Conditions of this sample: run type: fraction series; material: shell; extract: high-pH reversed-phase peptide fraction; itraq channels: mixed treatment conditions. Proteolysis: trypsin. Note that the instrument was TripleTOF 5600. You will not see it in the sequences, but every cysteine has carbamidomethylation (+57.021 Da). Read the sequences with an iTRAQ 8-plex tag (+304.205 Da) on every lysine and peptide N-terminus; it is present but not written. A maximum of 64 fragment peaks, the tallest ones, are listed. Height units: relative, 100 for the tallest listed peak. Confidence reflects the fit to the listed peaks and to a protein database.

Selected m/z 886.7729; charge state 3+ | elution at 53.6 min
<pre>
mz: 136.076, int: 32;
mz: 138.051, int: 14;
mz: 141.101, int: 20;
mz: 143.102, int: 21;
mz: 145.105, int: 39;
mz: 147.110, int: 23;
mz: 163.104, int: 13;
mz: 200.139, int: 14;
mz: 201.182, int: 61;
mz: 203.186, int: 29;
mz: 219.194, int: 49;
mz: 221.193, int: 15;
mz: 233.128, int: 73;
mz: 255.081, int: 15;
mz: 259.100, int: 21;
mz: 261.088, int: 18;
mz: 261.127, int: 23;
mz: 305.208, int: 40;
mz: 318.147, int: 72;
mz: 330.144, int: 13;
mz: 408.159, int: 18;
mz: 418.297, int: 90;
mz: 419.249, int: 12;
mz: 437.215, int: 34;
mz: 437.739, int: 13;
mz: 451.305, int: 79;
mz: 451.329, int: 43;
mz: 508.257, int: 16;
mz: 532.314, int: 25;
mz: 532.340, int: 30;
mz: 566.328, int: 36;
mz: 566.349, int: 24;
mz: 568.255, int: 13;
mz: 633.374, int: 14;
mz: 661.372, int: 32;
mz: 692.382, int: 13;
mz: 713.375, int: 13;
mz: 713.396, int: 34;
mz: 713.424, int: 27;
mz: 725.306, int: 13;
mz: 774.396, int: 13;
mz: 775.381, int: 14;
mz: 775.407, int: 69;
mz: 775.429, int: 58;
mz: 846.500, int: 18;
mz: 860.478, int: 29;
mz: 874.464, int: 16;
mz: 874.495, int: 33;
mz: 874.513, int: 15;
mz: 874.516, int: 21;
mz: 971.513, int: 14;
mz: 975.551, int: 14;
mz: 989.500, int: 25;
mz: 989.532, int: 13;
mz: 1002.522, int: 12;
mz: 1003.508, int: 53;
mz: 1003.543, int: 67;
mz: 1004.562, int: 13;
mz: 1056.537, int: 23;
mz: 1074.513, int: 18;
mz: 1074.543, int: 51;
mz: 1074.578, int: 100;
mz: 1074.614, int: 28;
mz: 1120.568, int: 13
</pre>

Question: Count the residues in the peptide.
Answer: Residues: 17.

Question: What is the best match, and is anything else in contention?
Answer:
- INENVEAPYGFMEFFDK, probability 99%

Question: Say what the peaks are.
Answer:
* 136.076 = immonium Y
* 318.147 = internal PYG
* 408.159 = internal FME
* 418.297 = b1
* 532.340 = b2
* 566.349 = y2
* 661.372 = b3
* 713.424 = y3
* 775.429 = b4
* 846.500 = a5
* 860.478 = y4
* 874.495 = b5
* 971.513 = y5-H2O
* 975.551 = a6
* 989.532 = y5
* 1003.543 = b6
* 1074.578 = b7
* 1120.568 = y6

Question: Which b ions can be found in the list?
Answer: b1, b2, b3, b4, b5, b6 and b7.

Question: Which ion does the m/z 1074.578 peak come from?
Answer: mz=1074.578; ion=b7; description=the first 7 residues (INENVEA), charge 1+

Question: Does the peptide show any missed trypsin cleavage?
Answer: No.